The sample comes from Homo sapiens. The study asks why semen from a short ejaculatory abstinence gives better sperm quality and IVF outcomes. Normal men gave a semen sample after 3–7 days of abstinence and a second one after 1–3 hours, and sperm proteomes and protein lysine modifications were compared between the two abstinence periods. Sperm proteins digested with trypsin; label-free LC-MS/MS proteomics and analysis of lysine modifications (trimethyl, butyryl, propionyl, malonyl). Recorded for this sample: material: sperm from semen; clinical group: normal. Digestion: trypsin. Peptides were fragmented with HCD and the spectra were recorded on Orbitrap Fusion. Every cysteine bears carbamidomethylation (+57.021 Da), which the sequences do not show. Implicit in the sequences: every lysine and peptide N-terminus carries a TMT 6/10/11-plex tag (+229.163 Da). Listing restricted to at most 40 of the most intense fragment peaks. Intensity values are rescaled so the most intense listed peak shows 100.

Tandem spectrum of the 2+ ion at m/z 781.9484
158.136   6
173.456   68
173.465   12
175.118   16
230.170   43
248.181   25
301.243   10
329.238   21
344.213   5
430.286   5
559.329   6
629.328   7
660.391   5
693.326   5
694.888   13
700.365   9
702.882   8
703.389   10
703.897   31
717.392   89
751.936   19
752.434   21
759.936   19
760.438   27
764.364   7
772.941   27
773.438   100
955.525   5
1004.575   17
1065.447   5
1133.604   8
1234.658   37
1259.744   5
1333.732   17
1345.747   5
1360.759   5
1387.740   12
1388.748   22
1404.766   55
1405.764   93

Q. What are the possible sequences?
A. VTETQKNER [confident, 99%]

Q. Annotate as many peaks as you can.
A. {"precursor-NH3++": 773.438, "tag ion": 230.170, "y8": 1234.658, "precursor-H2O++": 772.941, "b1": 329.238, "y6": 1004.575, "y1": 175.118, "b8++": 694.888, "a1": 301.243, "y7": 1133.604, "b3": 559.329, "b7": 1259.744, "b2": 430.286}

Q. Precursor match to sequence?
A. Calculation gives m/z 781.9488, hence an error of -0.5 ppm.

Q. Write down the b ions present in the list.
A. b1, b2, b3, b7 and b8.